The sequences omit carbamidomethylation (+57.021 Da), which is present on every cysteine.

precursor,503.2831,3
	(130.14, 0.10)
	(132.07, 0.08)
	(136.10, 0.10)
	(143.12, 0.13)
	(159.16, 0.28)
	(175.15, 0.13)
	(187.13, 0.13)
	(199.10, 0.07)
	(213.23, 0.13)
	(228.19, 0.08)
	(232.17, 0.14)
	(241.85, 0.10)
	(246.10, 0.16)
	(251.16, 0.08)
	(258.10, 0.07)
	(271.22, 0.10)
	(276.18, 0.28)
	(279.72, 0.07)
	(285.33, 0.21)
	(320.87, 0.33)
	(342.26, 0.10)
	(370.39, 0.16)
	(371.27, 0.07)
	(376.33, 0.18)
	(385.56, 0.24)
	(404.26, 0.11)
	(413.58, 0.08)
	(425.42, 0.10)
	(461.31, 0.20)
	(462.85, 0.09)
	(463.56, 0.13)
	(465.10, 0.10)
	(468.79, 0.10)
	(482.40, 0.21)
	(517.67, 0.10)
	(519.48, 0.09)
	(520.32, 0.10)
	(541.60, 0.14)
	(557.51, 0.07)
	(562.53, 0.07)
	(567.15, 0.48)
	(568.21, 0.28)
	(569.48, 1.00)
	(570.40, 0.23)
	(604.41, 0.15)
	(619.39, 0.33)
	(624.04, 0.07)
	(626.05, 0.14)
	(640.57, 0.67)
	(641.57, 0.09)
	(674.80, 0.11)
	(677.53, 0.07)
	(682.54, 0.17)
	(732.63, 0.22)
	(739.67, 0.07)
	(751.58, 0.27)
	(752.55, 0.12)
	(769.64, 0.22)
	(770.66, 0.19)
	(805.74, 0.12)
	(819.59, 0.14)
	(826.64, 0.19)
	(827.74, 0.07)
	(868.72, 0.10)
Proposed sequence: DRPSILSVASGHLR
Probability correct: 0.99
Next best: n/a
Formula: C64H110N22O20
Share of listed intensity explained: 42%
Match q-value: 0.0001
Observed mass: 1506.827 Da
Ion assignments:
- 175.15: y1
- 285.33: b5^2+ or y5^2+
- 320.87: y6^2+
- 370.39: y7^2+
- 376.33: b7-H2O^2+
- 385.56: b7^2+
- 425.42: y3
- 482.40: y4
- 569.48: y5 or b5
- 640.57: y6
- 641.57: y6 M+1
- 682.54: b6
- 739.67: y7
- 751.58: b7-H2O
- 752.55: b7-H2O M+1
- 769.64: b7
- 826.64: y8
- 827.74: y8 M+1
- 868.72: b8

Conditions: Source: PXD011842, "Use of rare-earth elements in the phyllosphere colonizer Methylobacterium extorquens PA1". Biological source: Methylorubrum extorquens PA1. Experimental condition: strain: PA1; material: bacterial cells. Protease used: trypsin. Instrument = Orbitrap Fusion; fragmentation = HCD. Fragments were measured at unit resolution, so match them within 0.5 m/z.